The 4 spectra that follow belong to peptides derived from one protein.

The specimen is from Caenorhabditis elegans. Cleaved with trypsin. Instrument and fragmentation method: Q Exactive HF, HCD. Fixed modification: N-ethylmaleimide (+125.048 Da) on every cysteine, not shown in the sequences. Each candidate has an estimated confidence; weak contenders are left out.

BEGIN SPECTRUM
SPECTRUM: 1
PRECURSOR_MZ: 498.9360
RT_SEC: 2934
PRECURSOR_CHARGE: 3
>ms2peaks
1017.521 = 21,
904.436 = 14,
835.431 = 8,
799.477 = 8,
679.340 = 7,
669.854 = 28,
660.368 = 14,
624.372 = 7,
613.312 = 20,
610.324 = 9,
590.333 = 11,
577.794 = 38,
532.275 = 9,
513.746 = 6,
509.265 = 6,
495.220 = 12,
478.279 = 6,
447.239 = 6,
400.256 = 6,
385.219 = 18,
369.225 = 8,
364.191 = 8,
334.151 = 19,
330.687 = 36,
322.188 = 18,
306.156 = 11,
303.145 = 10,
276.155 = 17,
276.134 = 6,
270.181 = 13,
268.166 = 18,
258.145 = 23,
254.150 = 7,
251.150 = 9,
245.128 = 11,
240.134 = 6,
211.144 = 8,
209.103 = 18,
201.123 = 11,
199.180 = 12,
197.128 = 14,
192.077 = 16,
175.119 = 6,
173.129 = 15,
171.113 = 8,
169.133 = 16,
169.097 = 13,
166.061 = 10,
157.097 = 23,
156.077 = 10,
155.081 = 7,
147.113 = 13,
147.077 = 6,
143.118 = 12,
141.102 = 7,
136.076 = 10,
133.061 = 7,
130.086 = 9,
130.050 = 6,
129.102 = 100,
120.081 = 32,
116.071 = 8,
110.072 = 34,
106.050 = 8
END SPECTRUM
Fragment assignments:
- 147.113: y1 +K
- 276.155: y2 +E
- 660.368: y5 +IRD
- 330.687: y5^2
- 904.436: y7 +ED
- 1017.521: y8 +L
- 509.265: y8^2
- 577.794: y9^2 +H
- 613.312: y10^2 +A
- 669.854: y11^2 +L
- 157.097: b2 +GV
- 270.181: b3 +L
- 478.279: b5 +AH
- 835.431: b8 +LED
- 610.324: b11^2 +IRD
- 130.086: y1-NH3
- 258.145: y2-H2O
- 129.102: a2
- 209.103: int. AH
- 251.150: int. HL
- 322.188: int. LAH
- 385.219: int. DIR
- 495.220: int. HLED
- 110.072: imm(H)
Interpretation: GVLAHLEDIRDEK
How sure: firm, 99%

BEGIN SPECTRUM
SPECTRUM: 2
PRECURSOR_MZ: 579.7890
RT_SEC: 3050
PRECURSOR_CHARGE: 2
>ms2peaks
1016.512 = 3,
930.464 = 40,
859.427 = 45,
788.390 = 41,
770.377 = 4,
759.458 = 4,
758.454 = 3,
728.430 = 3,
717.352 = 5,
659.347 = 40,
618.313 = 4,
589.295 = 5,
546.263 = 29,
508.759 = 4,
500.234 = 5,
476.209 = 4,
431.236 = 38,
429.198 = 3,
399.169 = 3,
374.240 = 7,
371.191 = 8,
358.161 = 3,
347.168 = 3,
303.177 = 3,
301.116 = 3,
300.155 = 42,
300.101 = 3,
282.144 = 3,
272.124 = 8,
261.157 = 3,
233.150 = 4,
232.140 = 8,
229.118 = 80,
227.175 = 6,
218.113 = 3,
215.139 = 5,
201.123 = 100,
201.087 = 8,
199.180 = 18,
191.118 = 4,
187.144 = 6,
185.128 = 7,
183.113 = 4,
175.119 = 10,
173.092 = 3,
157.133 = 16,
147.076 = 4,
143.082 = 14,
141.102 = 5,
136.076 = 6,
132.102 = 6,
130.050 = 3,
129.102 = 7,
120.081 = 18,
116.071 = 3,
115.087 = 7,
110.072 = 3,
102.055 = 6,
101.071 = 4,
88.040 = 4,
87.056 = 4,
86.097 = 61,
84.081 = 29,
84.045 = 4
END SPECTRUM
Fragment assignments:
- 175.119: y1 +R
- 303.177: y2 +Q
- 431.236: y4 +GA
- 546.263: y5 +D
- 659.347: y6 +L
- 788.390: y7 +E
- 859.427: y8 +A
- 930.464: y9 +A
- 229.118: b2 +DL
- 300.155: b3 +A
- 371.191: b4 +A
- 500.234: b5 +E
- 770.377: y7-H2O
- 282.144: b3-H2O
- 88.040: a1
- 201.123: a2
- 115.087: int. AA-CO
- 143.082: int. AA
- 157.133: int. LA-CO
- 173.092: int. AE-CO
- 185.128: int. LA
- 201.087: int. AE
- 272.124: int. AAE
- 358.161: int. ELD
- 429.198: int. AELD
- 84.045: imm(E-H2O)
- 86.097: imm(L/I)
- 101.071: imm(Q)
- 102.055: imm(E)
Interpretation: DLAAELDGAQR
How sure: firm, 99%

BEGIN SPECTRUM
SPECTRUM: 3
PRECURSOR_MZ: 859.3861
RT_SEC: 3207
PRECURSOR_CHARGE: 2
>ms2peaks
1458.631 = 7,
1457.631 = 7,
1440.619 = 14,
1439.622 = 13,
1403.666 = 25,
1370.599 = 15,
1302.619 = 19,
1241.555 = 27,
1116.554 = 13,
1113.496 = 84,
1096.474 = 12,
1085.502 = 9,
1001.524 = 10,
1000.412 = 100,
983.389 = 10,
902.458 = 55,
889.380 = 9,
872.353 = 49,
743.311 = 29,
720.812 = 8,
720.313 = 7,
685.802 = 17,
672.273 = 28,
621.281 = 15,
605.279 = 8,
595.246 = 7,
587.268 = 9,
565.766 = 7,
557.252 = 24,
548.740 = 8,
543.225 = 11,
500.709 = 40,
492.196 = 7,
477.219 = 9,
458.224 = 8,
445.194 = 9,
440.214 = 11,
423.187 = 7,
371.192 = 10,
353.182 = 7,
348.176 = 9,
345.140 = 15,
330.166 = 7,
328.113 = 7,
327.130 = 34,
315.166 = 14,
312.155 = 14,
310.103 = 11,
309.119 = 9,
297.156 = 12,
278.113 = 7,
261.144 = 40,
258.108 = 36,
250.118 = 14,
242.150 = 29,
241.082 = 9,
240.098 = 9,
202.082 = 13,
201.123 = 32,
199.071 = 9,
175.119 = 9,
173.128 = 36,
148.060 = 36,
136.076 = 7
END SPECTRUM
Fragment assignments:
- 148.060: y1 +E
- 261.144: y2 +L
- 348.176: y3 +S
- 477.219: y4 +E
- 605.279: y5 +Q
- 278.113: b2 +NY
- 543.225: b4 +QH
- 672.273: b5 +E
- 743.311: b6 +A
- 872.353: b7 +E
- 1000.412: b8 +Q
- 500.709: b8^2
- 1113.496: b9 +L
- 557.252: b9^2
- 1241.555: b10 +Q
- 621.281: b10^2
- 1370.599: b11 +E
- 685.802: b11^2
- 1457.631: b12 +S
- 330.166: y3-H2O
- 587.268: y5-H2O
- 983.389: b8-NH3
- 492.196: b8-NH3^2
- 1096.474: b9-NH3
- 548.740: b9-NH3^2
- 1439.622: b12-H2O
- 720.313: b12-H2O^2
- 250.118: a2
- 1085.502: a9
- 173.128: int. SL-CO
- 201.123: int. SL
- 240.098: int. EQ-H2O
- 242.150: int. QL
- 258.108: int. EQ
- 327.130: int. QES-H2O
- 345.140: int. QES
- 353.182: int. EQL-H2O
- 371.192: int. EQL
- 458.224: int. LQES
- 136.076: imm(Y)
- 720.812: b12-H2O^2 iso1
- 1440.619: b12-H2O iso1
- 1458.631: b12 iso1
Interpretation: NYQHEAEQLQESLE
How sure: firm, 99%

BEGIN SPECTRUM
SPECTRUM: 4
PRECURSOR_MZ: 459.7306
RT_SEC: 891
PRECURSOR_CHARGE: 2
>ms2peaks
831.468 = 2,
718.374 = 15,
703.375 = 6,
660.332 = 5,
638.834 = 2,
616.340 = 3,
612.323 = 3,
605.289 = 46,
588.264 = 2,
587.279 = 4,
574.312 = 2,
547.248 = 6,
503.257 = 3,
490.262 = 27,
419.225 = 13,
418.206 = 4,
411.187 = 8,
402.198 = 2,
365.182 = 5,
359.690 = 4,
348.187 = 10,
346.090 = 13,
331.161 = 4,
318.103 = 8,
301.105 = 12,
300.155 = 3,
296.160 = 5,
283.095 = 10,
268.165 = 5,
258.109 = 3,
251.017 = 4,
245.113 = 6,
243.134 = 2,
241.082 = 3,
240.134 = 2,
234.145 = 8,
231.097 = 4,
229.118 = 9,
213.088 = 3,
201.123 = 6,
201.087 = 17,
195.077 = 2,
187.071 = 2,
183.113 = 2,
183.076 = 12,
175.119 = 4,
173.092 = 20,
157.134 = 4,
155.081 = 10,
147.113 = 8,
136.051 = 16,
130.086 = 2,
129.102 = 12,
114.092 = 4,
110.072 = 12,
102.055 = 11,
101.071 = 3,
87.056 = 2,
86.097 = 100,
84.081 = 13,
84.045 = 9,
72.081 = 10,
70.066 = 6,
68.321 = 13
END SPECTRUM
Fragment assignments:
- 147.113: y1 +K
- 234.145: y2 +S
- 348.187: y3 +N
- 419.225: y4 +A
- 490.262: y5 +A
- 605.289: y6 +D
- 718.374: y7 +L
- 359.690: y7^2
- 201.087: b2 +EA
- 129.102: y1-H2O
- 130.086: y1-NH3
- 331.161: y3-NH3
- 402.198: y4-NH3
- 587.279: y6-H2O
- 588.264: y6-NH3
- 183.076: b2-H2O
- 296.160: b3-H2O
- 411.187: b4-H2O
- 102.055: a1
- 173.092: a2
- 187.071: int. DA
- 201.123: int. LD-CO
- 229.118: int. LD
- 258.109: int. DAA
- 300.155: int. ALD
- 84.045: imm(E-H2O)
- 84.081: imm(K-NH3)
- 86.097: imm(L/I)
- 87.056: imm(N)
Interpretation: EALDAANSK
How sure: firm, 99%

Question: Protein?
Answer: Myosin-4 (unc-54, P02566).